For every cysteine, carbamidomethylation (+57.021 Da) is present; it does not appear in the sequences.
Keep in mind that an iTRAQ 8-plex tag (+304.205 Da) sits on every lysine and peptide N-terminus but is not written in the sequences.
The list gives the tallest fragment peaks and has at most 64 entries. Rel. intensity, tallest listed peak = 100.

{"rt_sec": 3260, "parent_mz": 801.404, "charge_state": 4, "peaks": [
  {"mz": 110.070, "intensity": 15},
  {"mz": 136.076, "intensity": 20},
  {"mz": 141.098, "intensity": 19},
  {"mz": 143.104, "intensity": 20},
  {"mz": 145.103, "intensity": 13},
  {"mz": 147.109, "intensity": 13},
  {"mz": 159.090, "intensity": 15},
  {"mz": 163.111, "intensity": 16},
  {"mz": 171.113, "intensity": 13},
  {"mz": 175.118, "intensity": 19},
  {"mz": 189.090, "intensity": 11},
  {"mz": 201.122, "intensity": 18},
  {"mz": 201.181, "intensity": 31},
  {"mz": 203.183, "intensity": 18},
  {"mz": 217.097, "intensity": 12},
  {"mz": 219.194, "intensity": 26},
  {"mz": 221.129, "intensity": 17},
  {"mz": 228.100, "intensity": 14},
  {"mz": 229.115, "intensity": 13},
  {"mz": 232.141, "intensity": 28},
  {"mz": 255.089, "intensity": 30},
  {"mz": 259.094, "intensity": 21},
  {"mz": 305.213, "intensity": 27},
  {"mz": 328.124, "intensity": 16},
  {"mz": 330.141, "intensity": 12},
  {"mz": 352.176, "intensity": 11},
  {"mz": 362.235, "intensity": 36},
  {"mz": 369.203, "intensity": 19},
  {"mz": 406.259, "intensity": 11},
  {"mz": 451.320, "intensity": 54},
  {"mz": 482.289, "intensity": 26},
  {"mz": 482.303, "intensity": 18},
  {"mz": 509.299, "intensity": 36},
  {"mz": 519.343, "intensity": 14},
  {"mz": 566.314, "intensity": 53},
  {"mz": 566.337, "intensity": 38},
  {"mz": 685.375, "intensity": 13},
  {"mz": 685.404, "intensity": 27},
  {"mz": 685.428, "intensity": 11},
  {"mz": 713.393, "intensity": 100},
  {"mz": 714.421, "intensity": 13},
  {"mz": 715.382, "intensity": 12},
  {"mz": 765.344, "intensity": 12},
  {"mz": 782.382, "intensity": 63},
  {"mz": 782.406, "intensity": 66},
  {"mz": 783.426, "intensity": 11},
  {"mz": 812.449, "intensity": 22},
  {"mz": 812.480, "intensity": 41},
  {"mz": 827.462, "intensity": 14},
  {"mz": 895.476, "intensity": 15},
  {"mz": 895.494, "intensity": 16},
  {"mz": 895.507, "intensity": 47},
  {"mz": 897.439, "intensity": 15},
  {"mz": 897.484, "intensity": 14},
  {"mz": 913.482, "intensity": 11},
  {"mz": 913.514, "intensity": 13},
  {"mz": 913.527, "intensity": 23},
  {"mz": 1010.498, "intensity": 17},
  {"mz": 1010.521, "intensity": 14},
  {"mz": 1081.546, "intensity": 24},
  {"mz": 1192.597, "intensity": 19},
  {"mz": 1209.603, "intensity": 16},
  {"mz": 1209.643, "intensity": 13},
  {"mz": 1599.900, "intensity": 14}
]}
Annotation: no assignments
Suggested sequence: none found

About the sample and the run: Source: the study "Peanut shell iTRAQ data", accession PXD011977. This sample is of Arachis hypogaea origin. Experimental condition: run type: fraction series; material: shell; extract: high-pH reversed-phase peptide fraction; itraq channels: mixed treatment conditions. The protein sample was treated with trypsin for digestion. Analysis was carried out on TripleTOF 5600.